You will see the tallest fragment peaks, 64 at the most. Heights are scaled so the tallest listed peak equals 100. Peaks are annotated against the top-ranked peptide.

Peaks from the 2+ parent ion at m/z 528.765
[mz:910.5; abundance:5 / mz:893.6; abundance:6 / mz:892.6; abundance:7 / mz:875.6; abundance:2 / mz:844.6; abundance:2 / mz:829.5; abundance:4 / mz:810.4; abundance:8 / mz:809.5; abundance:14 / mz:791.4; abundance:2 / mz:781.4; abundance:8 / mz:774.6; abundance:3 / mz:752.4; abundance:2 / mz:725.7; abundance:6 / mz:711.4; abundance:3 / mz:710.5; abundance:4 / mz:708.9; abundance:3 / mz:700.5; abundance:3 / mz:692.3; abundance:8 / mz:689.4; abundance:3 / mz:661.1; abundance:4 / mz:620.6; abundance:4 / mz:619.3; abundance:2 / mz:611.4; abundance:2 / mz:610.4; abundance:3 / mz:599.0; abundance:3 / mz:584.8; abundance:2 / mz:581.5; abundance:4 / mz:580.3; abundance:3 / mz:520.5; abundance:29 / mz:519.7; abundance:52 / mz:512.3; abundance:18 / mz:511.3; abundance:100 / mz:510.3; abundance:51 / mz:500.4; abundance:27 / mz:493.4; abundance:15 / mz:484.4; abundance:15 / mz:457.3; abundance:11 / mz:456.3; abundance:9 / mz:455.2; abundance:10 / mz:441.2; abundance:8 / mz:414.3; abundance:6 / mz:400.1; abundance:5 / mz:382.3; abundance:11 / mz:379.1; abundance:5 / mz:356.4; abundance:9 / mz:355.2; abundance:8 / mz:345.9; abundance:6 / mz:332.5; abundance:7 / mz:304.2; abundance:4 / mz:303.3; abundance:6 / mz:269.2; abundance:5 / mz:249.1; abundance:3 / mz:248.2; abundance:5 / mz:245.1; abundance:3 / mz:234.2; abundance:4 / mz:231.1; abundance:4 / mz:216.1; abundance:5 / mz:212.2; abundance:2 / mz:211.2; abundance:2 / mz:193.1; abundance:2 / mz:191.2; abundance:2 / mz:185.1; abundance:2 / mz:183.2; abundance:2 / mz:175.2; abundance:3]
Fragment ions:
* 248.2 = y2
* 510.3 = y4
* 725.7 = y6
* 332.5 = b2
* 710.5 = b5
* 809.5 = b6
* 910.5 = b7
* 493.4 = y4-NH3
* 844.6 = y7-H2O
* 892.6 = b7-H2O
* 519.7 = precursor-H2O++
* 810.4 = b6 M+1
Proposed peptide: [Carbamidomethyl]-HHNTYVTK
Certainty: favoured, 70%

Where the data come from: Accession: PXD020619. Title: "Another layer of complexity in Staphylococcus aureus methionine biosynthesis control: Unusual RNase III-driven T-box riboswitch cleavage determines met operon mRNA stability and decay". This sample is of Staphylococcus aureus subsp. aureus str. Newman origin. Recorded for this sample: strain: Newman; material: cells; medium: chemically defined medium without methionine; treatment: methionine addition after methionine deprivation; dose: 10 mM methionine. Digest: trypsin. Fragments were measured at unit resolution, so match them within 0.5 m/z.